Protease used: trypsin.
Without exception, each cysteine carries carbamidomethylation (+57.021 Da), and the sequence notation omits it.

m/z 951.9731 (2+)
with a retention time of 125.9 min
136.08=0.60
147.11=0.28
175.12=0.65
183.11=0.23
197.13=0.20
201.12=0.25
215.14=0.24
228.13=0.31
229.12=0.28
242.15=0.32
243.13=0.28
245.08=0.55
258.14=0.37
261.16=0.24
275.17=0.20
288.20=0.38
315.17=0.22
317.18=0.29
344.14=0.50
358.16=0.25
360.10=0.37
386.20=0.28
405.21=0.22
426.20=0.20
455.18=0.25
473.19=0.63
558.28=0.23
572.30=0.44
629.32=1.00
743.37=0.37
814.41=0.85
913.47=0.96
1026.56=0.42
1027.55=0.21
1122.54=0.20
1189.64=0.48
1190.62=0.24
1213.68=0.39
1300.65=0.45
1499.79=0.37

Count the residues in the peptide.
Length: 17 residues.

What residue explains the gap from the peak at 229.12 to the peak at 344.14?
It works out to 115.02, which fits aspartate (D) (residue mass 115.03).

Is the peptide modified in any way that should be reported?
No, none to report.

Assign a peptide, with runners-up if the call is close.
LDDELQYIVANGPAEQK - confident, 99%

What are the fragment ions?
immonium Y (136.08), y1 (147.11), a2 (201.12), EL-CO internal (215.14), b2 (229.12), LQ internal (242.15), EL internal (243.13), DE internal (245.08), y2-NH3 (258.14), y2 (275.17), b3 (344.14), DEL internal (358.16), DDE internal (360.10), y3-H2O (386.20), LQY internal (405.21), PAEQ internal (426.20), b4-H2O (455.18), b4 (473.19), y5 (572.30), y6 (629.32), y7 (743.37), y8 (814.41), y9 (913.47), y10 (1026.56), y12-NH3 (1300.65)

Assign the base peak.
Ion y6 is the peak at m/z 629.32: the last 6 residues (GPAEQK), charge 1+.